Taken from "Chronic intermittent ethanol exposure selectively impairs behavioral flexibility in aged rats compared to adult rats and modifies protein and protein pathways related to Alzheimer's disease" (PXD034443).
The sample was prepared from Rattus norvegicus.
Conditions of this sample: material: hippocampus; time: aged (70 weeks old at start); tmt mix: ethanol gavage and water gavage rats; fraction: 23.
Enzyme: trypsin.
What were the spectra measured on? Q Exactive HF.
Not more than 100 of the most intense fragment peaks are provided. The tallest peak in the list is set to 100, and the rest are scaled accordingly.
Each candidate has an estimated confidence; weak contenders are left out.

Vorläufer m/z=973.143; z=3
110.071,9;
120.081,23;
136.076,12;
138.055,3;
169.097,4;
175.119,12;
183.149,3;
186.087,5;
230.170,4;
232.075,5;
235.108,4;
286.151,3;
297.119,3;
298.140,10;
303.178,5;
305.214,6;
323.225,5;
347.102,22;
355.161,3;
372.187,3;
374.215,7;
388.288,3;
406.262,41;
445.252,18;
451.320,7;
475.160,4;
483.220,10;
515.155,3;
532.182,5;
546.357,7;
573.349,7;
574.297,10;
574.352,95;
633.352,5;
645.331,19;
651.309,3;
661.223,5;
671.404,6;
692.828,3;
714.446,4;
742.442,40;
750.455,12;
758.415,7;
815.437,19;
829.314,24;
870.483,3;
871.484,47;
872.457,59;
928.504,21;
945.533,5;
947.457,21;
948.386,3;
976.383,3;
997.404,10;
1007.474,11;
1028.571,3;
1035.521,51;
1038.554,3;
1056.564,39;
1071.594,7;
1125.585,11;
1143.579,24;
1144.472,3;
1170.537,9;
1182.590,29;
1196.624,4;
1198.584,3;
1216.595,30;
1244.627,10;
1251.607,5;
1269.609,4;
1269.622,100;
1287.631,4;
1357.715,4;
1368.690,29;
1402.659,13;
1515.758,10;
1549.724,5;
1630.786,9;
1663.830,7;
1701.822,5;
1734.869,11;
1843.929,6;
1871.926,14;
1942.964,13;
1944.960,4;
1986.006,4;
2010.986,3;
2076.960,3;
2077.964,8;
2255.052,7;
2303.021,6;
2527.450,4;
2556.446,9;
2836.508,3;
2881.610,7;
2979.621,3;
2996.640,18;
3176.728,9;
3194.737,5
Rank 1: [TMTpro]-TPAPAEGQC[Carbamidomethyl]ADFVSFYGGLAEAAQR, 0.99
Calculated monoisotopic mass: 2916.4037 Da
Bonds covered: 23 of 24
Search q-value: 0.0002
Source protein: Malonyl-CoA decarboxylase, mitochondrial (Mlycd, Q920F5)
Position in protein: 59-83
Protein's organism: Rattus norvegicus
Neutral mass: 2916.407 Da
Annotated peaks: 1269.622 y12; 574.352 b3; 872.457 y9; 1035.521 y10; 871.484 b6; 406.262 b1; 742.442 b5; 1056.564 b8; 1216.595 b9; 1182.590 y11; 1368.690 y13; 120.081 imm. F; 347.102 int(C[Carbamidomethyl]AD); 928.504 b7; 645.331 y6; 815.437 y8; 445.252 y4; 1402.659 b11; 136.076 imm. Y; 175.119 y1; 1515.758 y14; 574.297 y5; 483.220 int(PAEGQ); 298.140 int(PAE); 1630.786 y15; 546.357 a3; 374.215 y3; 758.415 y7; 671.404 b4; 305.214 cleaved tag; 1549.724 b12; 1701.822 y16; 186.087 int(GQ); 303.178 y2; 232.075 int(C[Carbamidomethyl]A); 1251.607 y12-H2O; 714.446 a5; 235.108 int(SF); 1287.631 b10; 475.160 int(EGQC[Carbamidomethyl]); 169.097 int(PA); 1028.571 a8; 1038.554 b8-H2O; 1198.584 b9-H2O; 355.161 int(PAEG); 286.151 y2-NH3